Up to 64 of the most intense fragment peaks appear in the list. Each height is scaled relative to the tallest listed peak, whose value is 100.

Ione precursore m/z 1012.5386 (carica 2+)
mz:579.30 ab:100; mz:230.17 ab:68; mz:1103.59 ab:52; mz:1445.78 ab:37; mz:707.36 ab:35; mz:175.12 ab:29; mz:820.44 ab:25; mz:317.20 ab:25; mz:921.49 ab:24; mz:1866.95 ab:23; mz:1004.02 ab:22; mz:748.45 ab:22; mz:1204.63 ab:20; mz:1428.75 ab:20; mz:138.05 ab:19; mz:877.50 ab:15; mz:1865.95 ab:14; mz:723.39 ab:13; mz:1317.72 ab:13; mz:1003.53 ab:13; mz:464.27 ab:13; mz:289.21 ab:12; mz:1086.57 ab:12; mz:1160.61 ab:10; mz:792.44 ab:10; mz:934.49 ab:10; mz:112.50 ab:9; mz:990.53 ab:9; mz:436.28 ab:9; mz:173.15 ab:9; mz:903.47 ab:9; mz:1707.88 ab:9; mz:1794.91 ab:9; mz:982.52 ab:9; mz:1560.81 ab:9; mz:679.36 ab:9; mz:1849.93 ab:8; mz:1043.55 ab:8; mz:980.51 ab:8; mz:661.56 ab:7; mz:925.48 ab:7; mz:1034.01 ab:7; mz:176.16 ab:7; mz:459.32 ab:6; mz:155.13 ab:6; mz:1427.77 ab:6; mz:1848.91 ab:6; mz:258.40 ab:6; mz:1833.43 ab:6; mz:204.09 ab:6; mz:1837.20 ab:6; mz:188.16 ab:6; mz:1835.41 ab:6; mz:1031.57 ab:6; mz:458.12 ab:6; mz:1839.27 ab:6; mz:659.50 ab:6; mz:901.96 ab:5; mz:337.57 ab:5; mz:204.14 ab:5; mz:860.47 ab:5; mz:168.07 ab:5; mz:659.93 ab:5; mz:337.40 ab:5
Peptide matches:
1. (+229.16)-SFDQLTPEESK(+229.16)ER (99%)
Modified residues: a TMT 6/10/11-plex tag on the N-terminus and a TMT 6/10/11-plex tag on K11; Monoisotopic mass: 2023.0628 Da; Precursor mass error: -0.1 ppm; Intensity explained: 70%; Cleavages seen: 9 of 12; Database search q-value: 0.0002; From protein: Calumenin (Calu, O35887); Residues: 60-72; Species: Mus musculus
Labelled peaks:
b3: 579.30
whole tag: 230.17
y7: 1103.59
y10: 1445.78
b4: 707.36
y1: 175.12
b5: 820.44
b1: 317.20
b6: 921.49
parent-17^2+: 1004.02
y4: 748.45
y8: 1204.63
y10-17: 1428.75
y5: 877.50
y10^2+: 723.39
y9: 1317.72
parent-18^2+: 1003.53
b2: 464.27
a1: 289.21
y7-17: 1086.57
a5: 792.44
a2: 436.28
b6-18: 903.47
y12: 1707.88
y11: 1560.81
a4: 679.36
b12^2+: 925.48
y10-18: 1427.77
y5-17: 860.47

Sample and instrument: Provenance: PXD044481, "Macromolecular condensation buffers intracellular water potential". In terms of species, the sample is from Mus musculus. Sample details: material: primary lung fibroblasts; tmt channels: control, hypoosmotic, hyperosmotic, low temperature, high temperature (duplicates) mixed in one run. The proteins had been digested by trypsin. Setup: Q Exactive, HCD.